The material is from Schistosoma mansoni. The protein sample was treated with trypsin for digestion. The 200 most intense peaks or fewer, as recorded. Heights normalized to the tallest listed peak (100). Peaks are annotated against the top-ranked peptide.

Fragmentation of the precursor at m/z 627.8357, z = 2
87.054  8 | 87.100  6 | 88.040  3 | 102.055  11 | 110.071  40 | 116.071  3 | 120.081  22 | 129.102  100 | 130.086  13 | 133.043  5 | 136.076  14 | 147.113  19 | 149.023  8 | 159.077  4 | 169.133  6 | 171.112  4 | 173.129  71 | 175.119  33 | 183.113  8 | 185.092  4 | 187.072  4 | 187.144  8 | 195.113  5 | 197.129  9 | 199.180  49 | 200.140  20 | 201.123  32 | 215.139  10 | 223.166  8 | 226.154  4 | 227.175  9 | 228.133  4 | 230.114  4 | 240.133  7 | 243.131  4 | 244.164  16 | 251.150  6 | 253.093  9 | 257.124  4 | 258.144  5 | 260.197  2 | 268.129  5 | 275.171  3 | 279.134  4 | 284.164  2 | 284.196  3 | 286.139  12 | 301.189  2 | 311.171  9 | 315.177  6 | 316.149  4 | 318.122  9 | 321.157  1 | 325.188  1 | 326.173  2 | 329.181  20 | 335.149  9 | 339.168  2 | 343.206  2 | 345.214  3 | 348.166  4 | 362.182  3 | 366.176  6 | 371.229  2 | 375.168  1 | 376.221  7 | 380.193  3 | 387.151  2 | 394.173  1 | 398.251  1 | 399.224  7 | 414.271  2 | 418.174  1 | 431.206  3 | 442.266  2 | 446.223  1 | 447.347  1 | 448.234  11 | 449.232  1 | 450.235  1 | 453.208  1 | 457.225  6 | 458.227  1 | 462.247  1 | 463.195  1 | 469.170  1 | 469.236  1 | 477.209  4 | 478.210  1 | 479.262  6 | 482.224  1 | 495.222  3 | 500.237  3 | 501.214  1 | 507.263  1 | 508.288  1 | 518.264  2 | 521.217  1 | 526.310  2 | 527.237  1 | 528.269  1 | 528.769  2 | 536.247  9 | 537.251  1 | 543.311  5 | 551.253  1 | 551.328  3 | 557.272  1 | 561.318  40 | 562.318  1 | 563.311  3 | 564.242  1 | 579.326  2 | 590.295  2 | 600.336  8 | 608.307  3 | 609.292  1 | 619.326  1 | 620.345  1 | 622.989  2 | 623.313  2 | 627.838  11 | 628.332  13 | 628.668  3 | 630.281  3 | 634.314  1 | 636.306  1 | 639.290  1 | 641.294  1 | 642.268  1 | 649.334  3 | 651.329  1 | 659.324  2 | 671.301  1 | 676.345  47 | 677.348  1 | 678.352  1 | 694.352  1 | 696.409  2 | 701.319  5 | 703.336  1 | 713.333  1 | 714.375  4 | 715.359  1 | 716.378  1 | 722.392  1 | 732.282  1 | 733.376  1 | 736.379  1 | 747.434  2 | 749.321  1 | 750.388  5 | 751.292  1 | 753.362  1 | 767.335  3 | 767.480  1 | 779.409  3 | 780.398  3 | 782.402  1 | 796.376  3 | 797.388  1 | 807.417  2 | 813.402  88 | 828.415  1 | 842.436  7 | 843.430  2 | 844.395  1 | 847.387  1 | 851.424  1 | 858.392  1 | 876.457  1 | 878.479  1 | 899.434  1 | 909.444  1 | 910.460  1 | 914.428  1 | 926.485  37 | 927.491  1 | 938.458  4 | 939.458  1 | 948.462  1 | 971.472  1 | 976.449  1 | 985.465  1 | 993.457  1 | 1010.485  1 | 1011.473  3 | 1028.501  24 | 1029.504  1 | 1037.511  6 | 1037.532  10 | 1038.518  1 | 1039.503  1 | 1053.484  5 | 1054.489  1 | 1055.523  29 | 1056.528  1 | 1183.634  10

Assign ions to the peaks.
813.402 -> y6; 676.345 -> y5; 110.071 -> imm H; 561.318 -> y4; 926.485 -> y7; 175.119 -> y1; 1055.523 -> y8; 200.140 -> b2; 329.181 -> b3; 627.838 -> p++; 448.234 -> y3; 102.055 -> imm E; 1183.634 -> y9; 318.122 -> y2-NH3; 335.149 -> y2; 311.171 -> b3-H2O; 183.113 -> b2-NH3; 366.176 -> int LHD; 479.262 -> int LHDL; 1037.511 -> y8-H2O; 133.043 -> imm C(cam); 380.193 -> int ELH; 362.182 -> int ELH-H2O; 551.328 -> a5; 796.376 -> y6-NH3; 88.040 -> imm D; 431.206 -> y3-NH3; 495.222 -> int ELHD; 339.168 -> b6-NH3++; 659.324 -> y5-NH3; 442.266 -> b4; 414.271 -> a4; 371.229 -> int KEL; 301.189 -> a3; 579.326 -> b5; 528.269 -> y8++; 562.318 -> y4 iso1; 694.352 -> b6; 619.326 -> p-NH3++; 508.288 -> int KELH; 1038.518 -> y8-H2O iso1; 927.491 -> y7 iso1; 677.348 -> y5 iso1; 1056.528 -> y8 iso1

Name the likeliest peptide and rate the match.
AKELHDLIC[Carbamidomethyl]R
Estimated confidence: secure
Probable co-eluting peptide: SLDSTTLC[Carbamidomethyl]TQK (2+), giving 147.113 -> y1; 201.123 -> b2; 275.171 -> y2; 316.149 -> b3; 376.221 -> y3; 536.247 -> y4; 649.334 -> y5; 851.424 -> y7; 938.458 -> y8; 1053.484 -> y9